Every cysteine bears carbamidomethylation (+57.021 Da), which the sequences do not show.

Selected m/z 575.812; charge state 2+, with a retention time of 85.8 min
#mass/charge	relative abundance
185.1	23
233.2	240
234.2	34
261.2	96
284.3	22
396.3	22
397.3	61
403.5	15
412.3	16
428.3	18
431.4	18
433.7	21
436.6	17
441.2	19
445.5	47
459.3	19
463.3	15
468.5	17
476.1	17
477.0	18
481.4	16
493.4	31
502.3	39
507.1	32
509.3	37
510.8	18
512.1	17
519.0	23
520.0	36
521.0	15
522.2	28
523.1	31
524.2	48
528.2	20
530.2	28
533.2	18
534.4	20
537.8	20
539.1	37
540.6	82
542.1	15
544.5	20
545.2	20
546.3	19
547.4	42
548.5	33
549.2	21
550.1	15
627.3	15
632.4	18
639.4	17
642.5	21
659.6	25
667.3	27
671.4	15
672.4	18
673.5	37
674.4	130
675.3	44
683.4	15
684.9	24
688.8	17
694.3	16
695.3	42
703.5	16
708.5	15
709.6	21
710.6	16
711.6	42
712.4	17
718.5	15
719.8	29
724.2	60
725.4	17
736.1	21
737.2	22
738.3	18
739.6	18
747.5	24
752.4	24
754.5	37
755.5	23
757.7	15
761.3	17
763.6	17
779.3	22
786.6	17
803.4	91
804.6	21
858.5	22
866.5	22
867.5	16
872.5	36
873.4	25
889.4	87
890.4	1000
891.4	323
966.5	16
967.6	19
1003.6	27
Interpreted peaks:
  185.1 y1+ +R(+10)
  284.3 y2+ +V
  397.3 y3+ +L
  674.4 y5+ +NY
  803.4 y6+ +E
  890.4 y7+ +S
  1003.6 y8+ +I
  261.2 b2+ +FI
  754.5 b6+
  872.5 y7-H2O+
  737.2 b6-NH3+
  233.2 a2+
  675.3 y5+ 13C
  755.5 b6+ 13C
  804.6 y6+ 13C
  891.4 y7+ 13C
Leading candidate: FISENYLVR(+10) (almost certain, 99%)
Matched intensity: 52%
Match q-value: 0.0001
Protein: Dedicator of cytokinesis protein 1 (DOCK1, Q14185)
Position in protein: 254-262
Organism: Homo sapiens
Observed mass: 1149.609 Da
Order not shown by the fragments: N5-Y6

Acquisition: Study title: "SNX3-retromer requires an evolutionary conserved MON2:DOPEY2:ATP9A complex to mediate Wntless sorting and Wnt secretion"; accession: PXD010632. organism=Homo sapiens. The study identifies interaction partners of the retromer-associated sorting nexin SNX3 in human cells to understand how SNX3-retromer sorts the Wnt chaperone Wntless. GFP, GFP-SNX3 and GFP-SNX12 expressing RPE-1 cells were SILAC-labelled, immunoisolated with GFP traps, pooled and analysed together in one multiplexed LC-MS/MS dataset. Recorded for this sample: strain: RPE-1; material: cell lysate; extract: GFP nanotrap immunoprecipitation; silac channels: GFP (light), GFP-SNX3 (medium), GFP-SNX12 (heavy). Digested with trypsin. The mass spectrometer used was LTQ Orbitrap Velos, with CID as the fragmentation method. Fragment tolerance: 0.5 m/z.